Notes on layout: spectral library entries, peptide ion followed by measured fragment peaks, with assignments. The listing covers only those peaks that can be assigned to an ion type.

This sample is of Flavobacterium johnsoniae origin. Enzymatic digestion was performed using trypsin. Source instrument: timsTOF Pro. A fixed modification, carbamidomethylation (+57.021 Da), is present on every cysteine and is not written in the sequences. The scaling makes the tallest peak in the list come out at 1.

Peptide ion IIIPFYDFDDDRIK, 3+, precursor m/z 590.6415
1543.747   0.62 <y12>
1430.658   1.00 <y11>
1333.605   0.12 <y10>
1186.531   0.09 <y9>
1023.472   0.12 <y8>
1005.453   0.01 <y8-18>
908.463   0.03 <y7>
828.912   0.02 <y13^2+>
744.362   0.01 <y6-17>
706.822   0.03 <y11-18^2+>
593.763   0.03 <y9^2+>
531.325   0.04 <y4>
227.172   0.03 <b2>
Chance of being right: 99%